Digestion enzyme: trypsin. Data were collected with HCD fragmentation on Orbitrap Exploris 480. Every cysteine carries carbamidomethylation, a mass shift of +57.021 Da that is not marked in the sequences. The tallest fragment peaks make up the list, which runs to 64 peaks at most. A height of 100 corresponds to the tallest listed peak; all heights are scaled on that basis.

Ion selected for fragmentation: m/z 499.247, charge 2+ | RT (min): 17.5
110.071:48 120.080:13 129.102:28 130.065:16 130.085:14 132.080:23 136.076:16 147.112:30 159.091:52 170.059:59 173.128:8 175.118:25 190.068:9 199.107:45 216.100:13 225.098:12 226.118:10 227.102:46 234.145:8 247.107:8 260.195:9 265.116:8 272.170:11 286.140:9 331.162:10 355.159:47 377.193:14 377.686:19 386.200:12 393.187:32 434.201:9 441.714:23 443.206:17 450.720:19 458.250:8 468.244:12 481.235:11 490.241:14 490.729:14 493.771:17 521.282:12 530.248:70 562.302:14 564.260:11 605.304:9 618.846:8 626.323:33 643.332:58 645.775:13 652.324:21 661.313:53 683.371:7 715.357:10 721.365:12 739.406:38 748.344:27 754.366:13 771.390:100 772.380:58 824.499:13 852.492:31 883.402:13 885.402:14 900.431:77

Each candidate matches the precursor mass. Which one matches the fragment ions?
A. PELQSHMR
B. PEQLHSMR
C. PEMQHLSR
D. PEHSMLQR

B, peptide PEQLHSMR. b and y ions that find a matching peak: 8 for A, 12 for B, 6 for C and 6 for D.

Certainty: 99%
Annotated peaks:
771.390	y6
900.431	y7
530.248	y4
643.332	y5
110.071	imm H
355.159	b3
227.102	b2
199.107	a2
393.187	y3
175.118	y1
441.714	y7-H2O 2+
377.686	y6-NH3 2+
450.720	y7 2+
377.193	y6-H2O 2+
490.241	parent-H2O 2+
490.729	parent-NH3 2+
883.402	y7-NH3
754.366	y6-NH3
386.200	y6 2+
468.244	b4
225.098	internal HS
605.304	b5